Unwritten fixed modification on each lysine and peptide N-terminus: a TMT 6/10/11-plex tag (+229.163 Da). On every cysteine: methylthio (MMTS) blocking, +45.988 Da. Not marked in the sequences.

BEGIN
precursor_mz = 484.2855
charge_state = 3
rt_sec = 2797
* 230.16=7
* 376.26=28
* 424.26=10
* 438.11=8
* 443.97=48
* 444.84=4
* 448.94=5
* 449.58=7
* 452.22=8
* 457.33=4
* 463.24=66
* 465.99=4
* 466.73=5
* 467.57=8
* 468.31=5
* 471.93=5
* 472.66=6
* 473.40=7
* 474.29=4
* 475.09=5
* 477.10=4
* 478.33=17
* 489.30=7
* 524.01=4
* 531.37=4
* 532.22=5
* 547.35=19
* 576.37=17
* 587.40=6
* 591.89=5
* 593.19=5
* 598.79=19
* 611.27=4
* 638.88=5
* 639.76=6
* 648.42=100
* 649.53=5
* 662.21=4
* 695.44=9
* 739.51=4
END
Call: RYYYSIK (prob. 0.99)
Mods: only the fixed ones
Chemical formula: C64[13C]8H109N13[15N]2O16
Error: -2.7 ppm
Bond coverage: 5 of 6
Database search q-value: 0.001
Ions assigned:
- y1, 376.26
- prec-H2O^3+, 478.33
- y3, 576.37
- b3-NH3, 695.44
- y5^2+, 452.22
- y2, 489.30
- y4, 739.51
- b2-H2O, 531.37

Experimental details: Species sampled: Homo sapiens. Enzymatic digestion was performed using trypsin. The fragmentation method was CID, and the measurements were made on Orbitrap Fusion. Fragment masses are of low resolution, good to about 0.5 m/z.